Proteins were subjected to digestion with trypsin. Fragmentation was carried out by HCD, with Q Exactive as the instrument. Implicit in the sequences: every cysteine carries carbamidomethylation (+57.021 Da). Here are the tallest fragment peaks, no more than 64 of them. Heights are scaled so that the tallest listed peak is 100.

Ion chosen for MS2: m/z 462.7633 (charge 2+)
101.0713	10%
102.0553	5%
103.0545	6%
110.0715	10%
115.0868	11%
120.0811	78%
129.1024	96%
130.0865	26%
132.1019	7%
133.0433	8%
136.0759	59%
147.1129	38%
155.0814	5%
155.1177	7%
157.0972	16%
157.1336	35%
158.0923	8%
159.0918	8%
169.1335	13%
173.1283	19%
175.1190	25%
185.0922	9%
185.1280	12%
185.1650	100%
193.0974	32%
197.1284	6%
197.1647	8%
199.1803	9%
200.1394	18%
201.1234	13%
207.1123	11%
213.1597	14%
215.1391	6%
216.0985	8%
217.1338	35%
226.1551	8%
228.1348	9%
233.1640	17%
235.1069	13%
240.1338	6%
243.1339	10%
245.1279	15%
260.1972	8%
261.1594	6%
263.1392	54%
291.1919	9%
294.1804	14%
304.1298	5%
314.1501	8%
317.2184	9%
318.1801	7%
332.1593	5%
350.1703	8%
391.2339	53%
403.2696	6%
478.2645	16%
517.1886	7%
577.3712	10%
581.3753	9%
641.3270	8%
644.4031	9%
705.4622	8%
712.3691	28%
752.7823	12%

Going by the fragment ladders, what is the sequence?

A neutral mass of 923.512 Da follows from the precursor at m/z 462.7633 with charge 2+.

y ions: C-terminus first, starting mass water plus a proton (19.018):
y1 147.1129: +128.0951 = K
y2 294.1804: +147.0675 = F
y3 391.2339: +97.0535 = P
y4 478.2645: +87.0306 = S
y5 641.3270: +163.0625 = Y
y6 712.3691: +71.0421 = A
Taking the last y ion from MH+ leaves 212.15 = perhaps L/I + V (order unknown)

Sequence with mass gaps: {212.15}AYSPFK.

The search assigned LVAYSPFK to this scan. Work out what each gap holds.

LV accounts for the 212.15 gap (calc. 212.152).
The whole peptide comes to 923.512 Da, against 923.512 measured.

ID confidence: near certain
Peak assignments: 185.1650 a2, 129.1024 y1-H2O, 120.0811 immonium F, 136.0759 immonium Y, 391.2339 y3, 147.1129 y1, 712.3691 y6, 130.0865 y1-NH3, 478.2645 y4, 294.1804 y2, 213.1597 b2, 314.1501 internal-SPF-H2O, 641.3270 y5, 332.1593 internal-SPF